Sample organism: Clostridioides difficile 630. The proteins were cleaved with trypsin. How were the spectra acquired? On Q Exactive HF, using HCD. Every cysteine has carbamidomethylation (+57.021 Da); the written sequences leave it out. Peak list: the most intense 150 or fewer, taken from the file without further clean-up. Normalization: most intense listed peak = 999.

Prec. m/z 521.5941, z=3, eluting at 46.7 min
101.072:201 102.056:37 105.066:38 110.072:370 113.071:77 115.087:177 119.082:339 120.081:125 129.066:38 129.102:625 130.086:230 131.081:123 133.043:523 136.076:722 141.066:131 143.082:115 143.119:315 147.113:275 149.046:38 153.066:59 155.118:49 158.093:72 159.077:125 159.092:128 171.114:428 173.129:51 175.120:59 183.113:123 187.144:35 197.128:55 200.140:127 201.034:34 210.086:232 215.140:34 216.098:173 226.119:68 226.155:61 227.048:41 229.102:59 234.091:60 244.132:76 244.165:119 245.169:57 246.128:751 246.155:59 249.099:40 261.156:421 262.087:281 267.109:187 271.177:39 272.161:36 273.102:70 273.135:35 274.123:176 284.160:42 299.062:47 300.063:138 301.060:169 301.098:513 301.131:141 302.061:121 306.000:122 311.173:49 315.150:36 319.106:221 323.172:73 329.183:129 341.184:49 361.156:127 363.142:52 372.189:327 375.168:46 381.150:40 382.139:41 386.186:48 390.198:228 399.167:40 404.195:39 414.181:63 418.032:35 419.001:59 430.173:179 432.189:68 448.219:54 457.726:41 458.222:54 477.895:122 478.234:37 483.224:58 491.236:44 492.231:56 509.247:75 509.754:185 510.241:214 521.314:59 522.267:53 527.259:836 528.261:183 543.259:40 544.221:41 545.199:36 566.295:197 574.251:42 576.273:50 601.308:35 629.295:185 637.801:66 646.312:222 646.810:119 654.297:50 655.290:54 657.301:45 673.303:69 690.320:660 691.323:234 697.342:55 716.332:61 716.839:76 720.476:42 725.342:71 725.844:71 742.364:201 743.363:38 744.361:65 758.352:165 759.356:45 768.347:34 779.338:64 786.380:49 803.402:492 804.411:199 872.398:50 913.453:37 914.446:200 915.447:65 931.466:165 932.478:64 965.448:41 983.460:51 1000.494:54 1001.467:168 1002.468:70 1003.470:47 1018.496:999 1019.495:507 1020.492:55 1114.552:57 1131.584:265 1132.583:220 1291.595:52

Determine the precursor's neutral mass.
Neutral mass = 3 × (m/z − 1.00728) = 1561.760 Da.

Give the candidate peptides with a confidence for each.
LGTCLSQLYHENK
Chance of being right: 99%

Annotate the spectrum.
101.072 [imm. Q] | 102.056 [imm. E] | 110.072 [imm. H] | 129.102 [y1-H2O] | 130.086 [y1-NH3] | 131.081 [y2^2+] | 133.043 [imm. C(cam)] | 136.076 [imm. Y] | 141.066 [int GT-H2O] | 143.119 [a2] | 147.113 [y1] | 159.077 [int GT] | 171.114 [b2] | 216.098 [int SQ] | 234.091 [int TC-CO] | 244.132 [y2-NH3] | 244.165 [a3] | 246.128 [int CL-CO] | 249.099 [int HE-H2O] | 261.156 [y2] | 262.087 [int TC] | 267.109 [int HE] | 272.161 [b3] | 273.135 [int YH-CO] | 274.123 [int CL] | 301.098 [int GTC-H2O] | 301.131 [int YH] | 311.173 [int LSQ-H2O] | 319.106 [int GTC] | 329.183 [int LSQ] | 361.156 [int CLS] | 363.142 [int HEN-H2O] | 372.189 [y3-H2O] | 375.168 [int TCL] | 381.150 [int HEN] | 390.198 [y3] | 404.195 [a4] | 414.181 [b4-H2O] | 430.173 [int YHE] | 432.189 [b4] | 457.726 [y7-NH3^2+] | 509.247 [y4-H2O] | 509.754 [y8^2+] | 527.259 [y4] | 528.261 [y4 isotope] | 543.259 [int LYHE] | 566.295 [y9^2+] | 637.801 [y10-NH3^2+] | 646.312 [y10^2+] | 646.810 [y10^2+ isotope] | 673.303 [y5-NH3] | 690.320 [y5] | 691.323 [y5 isotope] | 716.332 [y12-H2O^2+] | 716.839 [y12-NH3^2+] | 725.342 [y12^2+] | 725.844 [y12^2+ isotope] | 742.364 [b7-H2O] | 743.363 [b7-H2O isotope] | 786.380 [y6-NH3] | 803.402 [y6] | 804.411 [y6 isotope] | 913.453 [y7-H2O] | 914.446 [y7-NH3] | 915.447 [y7-NH3 isotope] | 931.466 [y7] | 1000.494 [y8-H2O] | 1001.467 [y8-NH3] | 1002.468 [y8-NH3 isotope] | 1003.470 [y8-NH3 2nd isotope] | 1018.496 [y8] | 1019.495 [y8 isotope] | 1020.492 [y8 2nd isotope] | 1114.552 [y9-NH3] | 1131.584 [y9] | 1132.583 [y9 isotope] | 1291.595 [y10]